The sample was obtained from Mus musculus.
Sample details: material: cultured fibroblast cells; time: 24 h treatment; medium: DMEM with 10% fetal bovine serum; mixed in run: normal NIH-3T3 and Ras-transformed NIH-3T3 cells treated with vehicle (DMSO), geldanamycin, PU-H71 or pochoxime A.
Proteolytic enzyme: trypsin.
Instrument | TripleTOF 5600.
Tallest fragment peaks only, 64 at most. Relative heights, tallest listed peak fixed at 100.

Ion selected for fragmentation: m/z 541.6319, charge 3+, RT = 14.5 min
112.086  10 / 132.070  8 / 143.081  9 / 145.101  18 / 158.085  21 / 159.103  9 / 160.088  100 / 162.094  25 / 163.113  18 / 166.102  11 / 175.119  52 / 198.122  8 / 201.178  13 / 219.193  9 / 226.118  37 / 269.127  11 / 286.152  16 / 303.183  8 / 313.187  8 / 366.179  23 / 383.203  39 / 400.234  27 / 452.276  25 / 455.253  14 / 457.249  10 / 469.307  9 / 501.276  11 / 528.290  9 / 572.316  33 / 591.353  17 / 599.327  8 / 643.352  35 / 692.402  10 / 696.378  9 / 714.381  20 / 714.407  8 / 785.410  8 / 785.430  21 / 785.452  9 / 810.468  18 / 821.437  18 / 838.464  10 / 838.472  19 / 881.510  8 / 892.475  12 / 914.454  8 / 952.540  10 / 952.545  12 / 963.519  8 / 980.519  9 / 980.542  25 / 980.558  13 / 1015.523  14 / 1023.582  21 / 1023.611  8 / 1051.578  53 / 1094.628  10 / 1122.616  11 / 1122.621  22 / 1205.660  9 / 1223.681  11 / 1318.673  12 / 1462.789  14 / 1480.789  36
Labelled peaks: y1 (175.119), y2 (303.183), y3 (400.234), y4 (501.276), y5 (572.316), y6 (643.352), y7 (714.381), y8 (785.430), y9 (914.454), y10 (1015.523), b1 (452.276), b4 (838.472), b5(2+) (455.253), b6 (980.542), b7 (1051.578), b8 (1122.621), b9 (1223.681), y2-NH3 (286.152), y3-NH3 (383.203), y7-H2O (696.378), b2-NH3 (591.353), b3-NH3 (692.402), b4-NH3 (821.437), b5-NH3 (892.475), b6-NH3 (963.519), b9-H2O (1205.660), a6 (952.545), a7 (1023.582), a8 (1094.628), int(AA) (143.081), int(PQ-CO) (198.122), int(PQ) (226.118), imm. R-NH3 (112.086)
Suggested sequence: [+304.2054]-FRTEAAAATPQR (confidence 99%)
Modified residues: an iTRAQ 8-plex tag on the N-terminus | Molecular formula: C63[13C]7H115N22[15N]O21 | Mass error: -6.4 ppm | Matched intensity: 57% | Measured neutral mass: 1621.874 Da